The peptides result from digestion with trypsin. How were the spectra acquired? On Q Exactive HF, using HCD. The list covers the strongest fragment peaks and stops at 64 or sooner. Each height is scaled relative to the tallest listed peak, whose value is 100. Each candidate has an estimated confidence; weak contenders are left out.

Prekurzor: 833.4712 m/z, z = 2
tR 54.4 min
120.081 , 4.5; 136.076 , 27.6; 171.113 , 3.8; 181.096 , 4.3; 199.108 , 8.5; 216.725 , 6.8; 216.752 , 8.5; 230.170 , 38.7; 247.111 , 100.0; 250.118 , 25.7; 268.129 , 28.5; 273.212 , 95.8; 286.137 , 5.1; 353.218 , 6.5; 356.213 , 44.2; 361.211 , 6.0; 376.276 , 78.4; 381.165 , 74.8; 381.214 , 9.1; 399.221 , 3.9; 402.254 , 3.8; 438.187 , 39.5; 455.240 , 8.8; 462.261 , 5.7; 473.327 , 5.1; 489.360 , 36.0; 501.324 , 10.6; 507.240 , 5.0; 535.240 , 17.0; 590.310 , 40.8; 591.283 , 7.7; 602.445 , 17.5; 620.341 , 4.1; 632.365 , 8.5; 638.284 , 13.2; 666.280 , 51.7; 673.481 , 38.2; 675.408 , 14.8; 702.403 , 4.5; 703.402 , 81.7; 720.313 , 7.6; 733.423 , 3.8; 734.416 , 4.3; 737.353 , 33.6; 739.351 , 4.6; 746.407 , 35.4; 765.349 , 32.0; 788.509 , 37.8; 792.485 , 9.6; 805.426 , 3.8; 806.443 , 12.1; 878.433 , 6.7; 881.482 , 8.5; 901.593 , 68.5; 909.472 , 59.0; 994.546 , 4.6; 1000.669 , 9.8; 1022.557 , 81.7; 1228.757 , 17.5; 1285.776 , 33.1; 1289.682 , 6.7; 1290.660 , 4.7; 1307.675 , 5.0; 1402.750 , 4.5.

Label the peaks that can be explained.
  376.276 y_1+
  489.360 y_2+
  602.445 y_3+
  673.481 y_4+
  788.509 y_5+
  901.593 y_6+
  1000.669 y_7+
  1228.757 y_9+
  1285.776 y_10+
  381.165 b_1+
  438.187 b_2+
  535.240 b_3+
  666.280 b_4+
  765.349 b_5+
  878.433 b_6+
  1290.660 b_10+
  507.240 a_3+
  638.284 a_4+
  737.353 a_5+
  399.221 int VLDA
  230.170 tag ion

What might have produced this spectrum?
(tmt)-C(triox)GPMVLDALIK(tmt)
Confidence: high
Also possible: n/a

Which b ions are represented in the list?
b1, b2, b3, b4, b5, b6 and b10.